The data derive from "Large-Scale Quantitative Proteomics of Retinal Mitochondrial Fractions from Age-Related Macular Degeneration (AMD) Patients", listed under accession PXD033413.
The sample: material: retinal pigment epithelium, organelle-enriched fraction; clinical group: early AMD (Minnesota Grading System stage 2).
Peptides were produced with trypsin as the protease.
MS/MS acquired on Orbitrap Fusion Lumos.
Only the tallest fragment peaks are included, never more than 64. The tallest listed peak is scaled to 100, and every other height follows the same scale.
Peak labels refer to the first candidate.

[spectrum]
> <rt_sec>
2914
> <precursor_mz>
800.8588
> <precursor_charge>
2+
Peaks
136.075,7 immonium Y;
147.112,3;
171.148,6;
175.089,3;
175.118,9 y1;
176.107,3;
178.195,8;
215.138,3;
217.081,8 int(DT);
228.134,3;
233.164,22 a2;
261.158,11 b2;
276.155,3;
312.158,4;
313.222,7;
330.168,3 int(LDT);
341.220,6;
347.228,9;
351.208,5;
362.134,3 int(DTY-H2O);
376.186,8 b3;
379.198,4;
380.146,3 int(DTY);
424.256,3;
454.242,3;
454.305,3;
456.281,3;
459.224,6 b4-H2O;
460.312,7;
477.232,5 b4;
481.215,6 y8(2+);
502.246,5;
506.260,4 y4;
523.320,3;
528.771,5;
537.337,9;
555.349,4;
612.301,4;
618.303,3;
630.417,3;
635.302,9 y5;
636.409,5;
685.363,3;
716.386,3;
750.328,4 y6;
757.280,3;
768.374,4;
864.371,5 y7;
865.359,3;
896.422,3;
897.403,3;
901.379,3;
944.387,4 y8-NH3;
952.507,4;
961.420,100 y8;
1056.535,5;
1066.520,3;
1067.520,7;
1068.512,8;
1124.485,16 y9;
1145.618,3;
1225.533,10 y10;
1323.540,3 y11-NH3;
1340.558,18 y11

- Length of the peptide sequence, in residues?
  A total of 13 residues.

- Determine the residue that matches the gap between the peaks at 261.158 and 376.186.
  The gap equals 115.028 and corresponds to aspartate (D), which has a residue mass of 115.027.

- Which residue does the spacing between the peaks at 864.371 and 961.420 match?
  With a residue mass of 97.053, proline (P) matches the gap of 97.049.

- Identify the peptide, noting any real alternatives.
  FLDTYPNDETTER
Match confidence: high